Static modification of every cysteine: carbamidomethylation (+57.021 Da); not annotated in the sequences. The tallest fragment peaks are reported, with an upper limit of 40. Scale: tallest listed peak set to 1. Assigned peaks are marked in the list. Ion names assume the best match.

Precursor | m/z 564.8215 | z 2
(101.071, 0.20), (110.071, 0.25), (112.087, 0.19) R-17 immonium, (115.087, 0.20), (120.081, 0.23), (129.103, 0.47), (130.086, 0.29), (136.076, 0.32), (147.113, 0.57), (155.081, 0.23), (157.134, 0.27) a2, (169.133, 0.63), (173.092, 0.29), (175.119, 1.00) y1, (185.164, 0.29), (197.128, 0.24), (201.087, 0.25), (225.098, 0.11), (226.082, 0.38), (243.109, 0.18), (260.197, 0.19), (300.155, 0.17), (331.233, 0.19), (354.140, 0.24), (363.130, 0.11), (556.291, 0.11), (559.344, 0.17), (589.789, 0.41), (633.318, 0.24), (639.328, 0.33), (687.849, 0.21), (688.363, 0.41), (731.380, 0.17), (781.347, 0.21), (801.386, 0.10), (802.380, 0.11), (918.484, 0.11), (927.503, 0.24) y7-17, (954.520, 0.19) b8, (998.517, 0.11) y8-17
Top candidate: IAIREEIER 0.60 or another sequence or form 0.40
Observed mass: 1127.628 Da

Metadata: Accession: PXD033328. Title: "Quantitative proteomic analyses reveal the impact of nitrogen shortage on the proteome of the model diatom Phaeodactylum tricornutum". Source organism: Phaeodactylum tricornutum. Sample conditions: strain: Pt1 CCMP2561; material: cells; time: 7 days. Proteolytic enzyme: trypsin. The spectra come from Q Exactive HF, and fragmentation was by HCD.